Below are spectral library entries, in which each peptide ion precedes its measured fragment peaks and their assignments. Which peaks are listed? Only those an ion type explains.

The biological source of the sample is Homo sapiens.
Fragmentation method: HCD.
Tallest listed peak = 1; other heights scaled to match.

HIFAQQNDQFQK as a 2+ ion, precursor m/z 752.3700
110.072  0.499 <immonium H>; 120.081  0.127 <immonium F>; 129.102  0.092 <y1-H2O>
130.087  0.059 <y1-NH3>; 147.113  0.088 <y1>; 223.155  1.000 <a2>
251.150  0.660 <b2>; 257.159  0.053 <y2-H2O>; 258.144  0.071 <y2-NH3>
261.161  0.018 <int(IF)>; 275.172  0.054 <y2>; 276.137  0.033 <int(QF)>
358.137  0.029 <int(QND)>; 380.208  0.203 <b3-H2O>; 398.218  0.096 <b3>
422.239  0.070 <y3>; 469.259  0.050 <b4>; 477.728  0.029 <b8^2+>
532.287  0.033 <y4-H2O>; 533.268  0.030 <y4-NH3>; 550.300  0.083 <y4>
597.314  0.085 <b5>; 665.329  0.052 <y5>; 725.375  0.054 <b6>
743.374  0.031 <p-H2O^2+>; 743.855  0.049 <p-NH3^2+>; 762.338  0.016 <y6-NH3>
779.362  0.063 <y6>; 839.418  0.016 <b7>; 890.401  0.030 <y7-NH3>
907.427  0.044 <y7>; 954.438  0.078 <b8>; 1018.464  0.050 <y8-NH3>
1035.489  0.047 <y8>; 1082.511  0.073 <b9>; 1106.526  0.145 <y9>
1229.569  0.042 <b10>; 1236.570  0.072 <y10-NH3>; 1253.592  0.583 <y10>
1357.636  0.033 <b11>; 1366.658  0.055 <y11>
How sure: 0.99

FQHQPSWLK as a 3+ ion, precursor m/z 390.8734
101.071  0.080 <immonium Q>; 110.071  0.198 <immonium H>; 120.081  1.000 <immonium F>
129.102  0.137 <y1-H2O>; 130.086  0.151 <y1-NH3>; 147.113  0.167 <y1>
159.091  0.179 <immonium W>; 185.092  0.020 <int(PS)>; 207.099  0.015 <b3^2+>
242.186  0.015 <y2-H2O>; 246.123  0.024 <int(SW-CO)>; 260.196  0.098 <y2>
266.124  0.126 <int(QH)>; 271.129  0.016 <b4^2+>; 274.118  0.045 <int(SW)>
315.684  0.031 <y5^2+>; 353.161  0.045 <int(PSW-H2O)>; 370.708  0.021 <y6-H2O^2+>
371.170  0.053 <int(PSW)>; 394.183  0.027 <int(QHQ)>; 395.182  0.038 <b3-H2O>
396.165  0.016 <b3-NH3>; 413.192  0.094 <b3>; 446.275  0.048 <y3>
448.242  0.023 <y7^2+>; 484.255  0.015 <int(PSWL)>; 503.267  0.049 <y8-H2O^2+>
533.308  0.061 <y4>; 541.251  0.036 <b4>; 630.360  0.137 <y5>
740.408  0.018 <y6-H2O>; 741.393  0.064 <y6-NH3>
How sure: 0.99

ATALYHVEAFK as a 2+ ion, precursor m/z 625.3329
110.071  0.143 <immonium H>; 120.081  0.237 <immonium F>; 129.102  0.346 <y1-H2O>
130.086  0.215 <y1-NH3>; 136.076  0.145 <immonium Y>; 145.097  0.273 <a2>
147.113  0.330 <y1>; 155.081  0.426 <b2-H2O>; 173.092  0.417 <b2>
201.087  0.157 <int(EA)>; 226.119  1.000 <b3-H2O>; 244.129  0.271 <b3>
294.182  0.167 <y2>; 301.130  0.136 <int(YH)>; 329.218  0.127 <a4>
357.213  0.128 <b4>; 365.218  0.195 <y3>; 365.697  0.153 <y6^2+>
437.213  0.105 <int(HVEA)>; 447.229  0.241 <y7^2+>; 494.262  0.283 <y4>
502.266  0.141 <b5-H2O>; 503.768  0.170 <y8^2+>; 529.240  0.084 <int(YHVE)>
539.290  0.334 <y9^2+>; 589.818  0.152 <y10^2+>; 593.328  0.319 <y5>
657.330  0.156 <b6>; 713.357  0.112 <y6-NH3>; 730.393  0.739 <y6>
756.402  0.108 <b7>; 885.450  0.140 <b8>; 893.451  0.932 <y7>
956.482  0.214 <b9>; 1006.534  0.324 <y8>; 1077.573  0.292 <y9>
How sure: 0.99